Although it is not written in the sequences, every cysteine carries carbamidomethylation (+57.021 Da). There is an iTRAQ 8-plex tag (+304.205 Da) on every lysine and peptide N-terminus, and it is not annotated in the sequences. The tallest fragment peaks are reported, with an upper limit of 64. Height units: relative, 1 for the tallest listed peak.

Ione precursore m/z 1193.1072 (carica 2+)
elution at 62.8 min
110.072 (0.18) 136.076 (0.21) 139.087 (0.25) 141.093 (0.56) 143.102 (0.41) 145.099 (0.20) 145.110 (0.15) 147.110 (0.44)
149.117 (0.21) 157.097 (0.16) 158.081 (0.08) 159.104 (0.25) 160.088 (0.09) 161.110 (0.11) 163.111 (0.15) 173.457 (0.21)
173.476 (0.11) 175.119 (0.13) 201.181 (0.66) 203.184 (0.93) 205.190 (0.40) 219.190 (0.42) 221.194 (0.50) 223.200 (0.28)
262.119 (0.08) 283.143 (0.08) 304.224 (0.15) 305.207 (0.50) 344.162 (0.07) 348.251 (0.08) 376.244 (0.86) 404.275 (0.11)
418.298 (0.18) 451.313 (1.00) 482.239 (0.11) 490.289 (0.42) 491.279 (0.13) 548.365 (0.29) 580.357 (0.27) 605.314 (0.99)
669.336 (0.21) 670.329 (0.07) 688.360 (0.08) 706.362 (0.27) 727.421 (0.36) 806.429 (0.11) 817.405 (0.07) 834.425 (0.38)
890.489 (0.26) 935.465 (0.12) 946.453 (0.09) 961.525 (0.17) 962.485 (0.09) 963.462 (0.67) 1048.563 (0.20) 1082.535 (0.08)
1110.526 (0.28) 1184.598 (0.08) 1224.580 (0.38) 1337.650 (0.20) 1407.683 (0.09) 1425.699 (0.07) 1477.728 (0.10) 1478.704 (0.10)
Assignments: {"immonium Y": 136.076, "int FN": 262.119, "a1+": 348.251, "b1+": 376.244, "y1+": 451.313, "b2+": 490.289, "y2+": 580.357, "b3+": 605.314, "b4-H2O+": 688.360, "b4+": 706.362, "y3+": 727.421, "a5+": 806.429, "b5-NH3+": 817.405, "b5+": 834.425, "y4+": 890.489, "a6+": 935.465, "b6-NH3+": 946.453, "y5+": 961.525, "b6+": 963.462, "y6+": 1048.563, "a7+": 1082.535, "b7+": 1110.526, "prec-NH3++": 1184.598, "b8+": 1224.580, "b9+": 1337.650, "b10-NH3+": 1407.683, "b11-H2O+": 1477.728, "b11-NH3+": 1478.704}
Leading candidate: ANDTQEFNLSAYFEK (0.99)
Mods: only the fixed ones | Precursor mass error: -4.7 ppm | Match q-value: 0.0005 | Order not fixed by the main ion series: none

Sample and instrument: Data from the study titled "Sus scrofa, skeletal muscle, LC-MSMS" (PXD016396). Material from Sus scrofa domesticus was analysed. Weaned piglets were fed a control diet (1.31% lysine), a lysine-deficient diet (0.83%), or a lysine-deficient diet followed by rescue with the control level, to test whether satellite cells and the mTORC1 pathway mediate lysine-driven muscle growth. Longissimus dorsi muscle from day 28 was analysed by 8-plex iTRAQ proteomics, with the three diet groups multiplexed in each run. Sample conditions: run type: fraction series; strain: Duroc x Landrace x Large White crossbred; material: longissimus dorsi skeletal muscle; multiplexed diets: control (1.31% lysine), lysine deficiency (0.83% lysine), lysine rescue, pooled reference; fraction: 14. enzyme=trypsin. Fragmentation by HCD; spectra measured on Orbitrap Fusion.